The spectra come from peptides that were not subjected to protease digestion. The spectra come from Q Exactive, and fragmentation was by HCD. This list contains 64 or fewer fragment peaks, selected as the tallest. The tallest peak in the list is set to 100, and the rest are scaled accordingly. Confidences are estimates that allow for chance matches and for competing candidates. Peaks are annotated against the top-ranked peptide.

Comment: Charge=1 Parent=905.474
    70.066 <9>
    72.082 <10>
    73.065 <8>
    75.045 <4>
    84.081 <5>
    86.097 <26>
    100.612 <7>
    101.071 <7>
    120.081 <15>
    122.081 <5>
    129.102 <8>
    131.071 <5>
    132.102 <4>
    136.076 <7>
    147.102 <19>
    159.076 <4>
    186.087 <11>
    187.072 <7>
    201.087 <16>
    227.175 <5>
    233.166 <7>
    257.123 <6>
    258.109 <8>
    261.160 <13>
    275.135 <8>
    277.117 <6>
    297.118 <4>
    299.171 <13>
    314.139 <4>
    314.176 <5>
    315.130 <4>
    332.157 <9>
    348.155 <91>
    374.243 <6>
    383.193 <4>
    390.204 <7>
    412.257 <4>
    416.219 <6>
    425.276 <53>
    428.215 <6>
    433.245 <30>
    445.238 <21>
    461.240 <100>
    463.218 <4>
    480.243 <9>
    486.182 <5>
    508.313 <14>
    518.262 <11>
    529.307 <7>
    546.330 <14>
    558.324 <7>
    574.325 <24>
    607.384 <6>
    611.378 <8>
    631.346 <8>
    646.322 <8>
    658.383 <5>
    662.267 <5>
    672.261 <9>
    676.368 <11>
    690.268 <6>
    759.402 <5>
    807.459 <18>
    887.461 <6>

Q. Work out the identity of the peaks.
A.
461.240  b4
348.155  b3
433.245  a4
86.097  imm L/I
574.325  b5
445.238  y5
201.087  b2
120.081  imm F
546.330  a5
299.171  int. IGQ
261.160  int. FL
186.087  int. GQ
332.157  y4
275.135  y3
631.346  b6
558.324  y6
390.204  int. EFL
233.166  int. FL-CO
101.071  imm Q
887.461  precursor-H2O
428.215  y5-NH3
374.243  int. FLI
257.123  y3-H2O
277.117  int. EF
227.175  int. LI
759.402  b7
315.130  y4-NH3
412.257  int. LIGQ

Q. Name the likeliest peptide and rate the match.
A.
1. AEFLIGQGA (99%)